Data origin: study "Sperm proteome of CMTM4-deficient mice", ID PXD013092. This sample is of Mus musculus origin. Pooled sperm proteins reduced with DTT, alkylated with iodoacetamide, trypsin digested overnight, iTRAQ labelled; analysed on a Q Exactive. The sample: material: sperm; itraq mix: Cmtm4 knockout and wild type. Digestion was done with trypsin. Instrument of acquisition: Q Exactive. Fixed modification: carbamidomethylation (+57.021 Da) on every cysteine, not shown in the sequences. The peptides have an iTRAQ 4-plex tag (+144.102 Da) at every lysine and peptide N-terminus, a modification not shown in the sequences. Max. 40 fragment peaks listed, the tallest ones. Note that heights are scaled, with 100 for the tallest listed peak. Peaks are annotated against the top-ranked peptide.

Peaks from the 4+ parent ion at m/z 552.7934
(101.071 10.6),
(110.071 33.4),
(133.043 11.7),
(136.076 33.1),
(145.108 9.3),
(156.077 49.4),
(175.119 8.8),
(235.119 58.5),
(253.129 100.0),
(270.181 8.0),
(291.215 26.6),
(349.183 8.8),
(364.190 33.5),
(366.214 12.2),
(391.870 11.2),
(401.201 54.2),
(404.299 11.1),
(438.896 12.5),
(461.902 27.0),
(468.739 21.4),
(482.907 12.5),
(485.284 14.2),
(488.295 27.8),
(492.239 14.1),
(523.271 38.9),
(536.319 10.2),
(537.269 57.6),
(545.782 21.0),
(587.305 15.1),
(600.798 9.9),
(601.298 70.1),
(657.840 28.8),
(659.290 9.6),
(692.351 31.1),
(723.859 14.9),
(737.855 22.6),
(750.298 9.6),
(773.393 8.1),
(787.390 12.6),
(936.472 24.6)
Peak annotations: 156.077 (y1 +H), 253.129 (y2 +P), 366.214 (y3 +L), 536.319 (y5 +AV), 936.472 (b5), 468.739 (b5²⁺), 537.269 (b6²⁺ +H), 601.298 (b7²⁺ +Q), 401.201 (b7³⁺), 657.840 (b8²⁺ +L), 438.896 (b8³⁺), 737.855 (b9²⁺ +C), 492.239 (b9³⁺), 787.390 (b10²⁺ +V), 235.119 (y2-H2O), 270.181 (int(VVA)), 101.071 (imm(Q)), 110.071 (imm(H)), 133.043 (imm(C(cam))), 145.108 (intact tag)
Best hit: KTCEEHQLCVVAVLPH
Confidence: high, 99%
Other candidates: none in contention
Modifications: only the fixed ones | Formula: C90[13C]6H158N26[15N]2O27S2 | Calculated mass: 2207.1435 Da | Explained intensity: 63% | Protein match: Protein disulfide-isomerase A6 (Pdia6, Q922R8) | Protein positions: 289-304 | Precursor neutral mass: 2207.144 Da